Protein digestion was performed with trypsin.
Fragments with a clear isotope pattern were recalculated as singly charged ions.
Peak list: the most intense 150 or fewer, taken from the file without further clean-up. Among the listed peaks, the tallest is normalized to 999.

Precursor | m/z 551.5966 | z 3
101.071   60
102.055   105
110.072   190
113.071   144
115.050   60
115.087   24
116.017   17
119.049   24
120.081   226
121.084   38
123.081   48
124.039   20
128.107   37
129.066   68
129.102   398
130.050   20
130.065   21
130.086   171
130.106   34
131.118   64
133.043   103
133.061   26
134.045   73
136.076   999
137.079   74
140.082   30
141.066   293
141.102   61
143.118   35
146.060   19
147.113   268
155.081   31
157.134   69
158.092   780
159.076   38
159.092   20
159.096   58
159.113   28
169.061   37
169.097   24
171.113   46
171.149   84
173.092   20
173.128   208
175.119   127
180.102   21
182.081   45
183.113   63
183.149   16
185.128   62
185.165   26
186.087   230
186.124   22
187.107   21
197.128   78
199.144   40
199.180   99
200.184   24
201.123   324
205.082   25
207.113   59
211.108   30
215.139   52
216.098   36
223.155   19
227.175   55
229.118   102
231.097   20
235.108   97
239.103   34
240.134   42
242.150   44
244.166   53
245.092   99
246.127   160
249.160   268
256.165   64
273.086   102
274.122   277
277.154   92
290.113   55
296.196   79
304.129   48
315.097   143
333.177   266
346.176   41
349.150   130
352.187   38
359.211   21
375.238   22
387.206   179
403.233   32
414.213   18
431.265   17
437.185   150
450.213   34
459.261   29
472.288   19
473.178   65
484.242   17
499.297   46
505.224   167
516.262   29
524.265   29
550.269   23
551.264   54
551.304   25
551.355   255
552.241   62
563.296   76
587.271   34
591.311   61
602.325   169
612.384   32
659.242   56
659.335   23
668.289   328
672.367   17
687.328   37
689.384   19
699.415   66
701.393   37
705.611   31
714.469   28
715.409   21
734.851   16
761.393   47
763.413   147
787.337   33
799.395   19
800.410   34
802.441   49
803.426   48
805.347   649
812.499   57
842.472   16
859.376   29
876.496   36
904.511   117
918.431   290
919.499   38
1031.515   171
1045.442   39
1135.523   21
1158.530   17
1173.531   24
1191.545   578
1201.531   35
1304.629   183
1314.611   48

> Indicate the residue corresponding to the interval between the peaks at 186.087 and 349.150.
The gap amounts to 163.063; the matching residue is tyrosine (Y) at residue mass 163.063.

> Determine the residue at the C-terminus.
Lysine, K.

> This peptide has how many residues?
Length: 14 residues.

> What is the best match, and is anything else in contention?
NAYIC[Carbamidomethyl]LIHYGDGEK (confident)

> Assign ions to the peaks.
E immonium 102.055
H immonium 110.072
y1-H2O 129.102
y1-NH3 130.086
C(cam) immonium 133.043
Y immonium 136.076
Y immonium 13C 137.079
y1 147.113
a2 158.092
a2 13C 159.096
b2-NH3 169.061
b2 186.087
internal LI-CO 199.180
internal LI-CO 13C 200.184
internal AY-CO 207.113
internal LI 227.175
internal AY 235.108
internal IC[Carbamidomethyl]-CO 246.127
internal YI-CO 249.160
internal IC[Carbamidomethyl] 274.122
internal YI 277.154
y3 333.177
b3 349.150
internal IC[Carbamidomethyl]L 387.206
internal IHY 414.213
internal YIC[Carbamidomethyl] 437.185
internal HYGD 473.178
b8-H2O²⁺ 484.242
y5 505.224
y9²⁺ 516.262
internal C[Carbamidomethyl]LIH 524.265
internal YIC[Carbamidomethyl]L 550.269
y10-H2O²⁺ 587.271
y6 668.289
y7-H2O 787.337
y7 805.347
y8 918.431
y9 1031.515
y10-H2O 1173.531
y10 1191.545
y11 1304.629

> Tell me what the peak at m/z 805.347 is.
m/z 805.347 is assigned as y7, that is, the last 7 residues (HYGDGEK), charge 1+.

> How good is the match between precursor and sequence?
With a calculated m/z of 551.5961, the error comes to +0.9 ppm.

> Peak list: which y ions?
y1, y3, y5, y6, y7, y8, y9, y10 and y11.

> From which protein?
Large ribosomal subunit protein uL2cz/uL2cy (rpl2-A, Q3C1N6, Nicotiana sylvestris), residues 86 to 99; the same sequence is also encoded elsewhere (other genes: 1).